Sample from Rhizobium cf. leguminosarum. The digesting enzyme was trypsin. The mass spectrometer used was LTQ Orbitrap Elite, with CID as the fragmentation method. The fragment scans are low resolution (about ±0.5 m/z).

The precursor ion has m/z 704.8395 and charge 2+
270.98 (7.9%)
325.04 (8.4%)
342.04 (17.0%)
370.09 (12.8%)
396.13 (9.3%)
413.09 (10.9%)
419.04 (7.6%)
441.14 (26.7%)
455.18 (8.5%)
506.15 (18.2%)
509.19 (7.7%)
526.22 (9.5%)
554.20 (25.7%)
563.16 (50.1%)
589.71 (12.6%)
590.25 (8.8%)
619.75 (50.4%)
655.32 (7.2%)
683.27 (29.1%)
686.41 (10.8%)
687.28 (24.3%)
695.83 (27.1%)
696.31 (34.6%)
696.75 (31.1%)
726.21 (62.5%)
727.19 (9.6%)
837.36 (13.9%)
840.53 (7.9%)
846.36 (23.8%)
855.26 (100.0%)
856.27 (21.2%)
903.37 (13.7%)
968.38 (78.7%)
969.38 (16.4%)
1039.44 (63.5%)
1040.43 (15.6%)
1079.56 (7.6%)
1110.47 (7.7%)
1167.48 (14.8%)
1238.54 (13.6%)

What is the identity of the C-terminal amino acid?
R = arginine.

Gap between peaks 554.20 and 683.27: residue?
Spacing 129.07 -> glutamate (E), residue mass 129.04.

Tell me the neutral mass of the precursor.
By the relation M = (m/z − 1.00728) × 2, M is 1407.664 Da.

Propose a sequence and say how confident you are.
VAAGAAIEYGSEDR
Estimated probability: 99%

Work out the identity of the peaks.
a4 at 270.98; a5 at 342.04; b5 at 370.09; a6 at 413.09; y3 at 419.04; b6 at 441.14; y4 at 506.15; a7 at 526.22; b7 at 554.20; y5 at 563.16; y12^2 at 619.75; b8 at 683.27; parent-H2O^2 at 695.83; parent-NH3^2 at 696.75; y6 at 726.21; y6 13C at 727.19; b9 at 846.36; y7 at 855.26; y7 13C at 856.27; b10 at 903.37; y8 at 968.38; y8 13C at 969.38; y9 at 1039.44; y9 13C at 1040.43; y10 at 1110.47; y11 at 1167.48; y12 at 1238.54

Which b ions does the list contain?
b5, b6, b7, b8, b9 and b10.

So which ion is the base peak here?
Ion: y7. m/z: 855.26. Corresponds to the last 7 residues (EYGSEDR), charge 1+.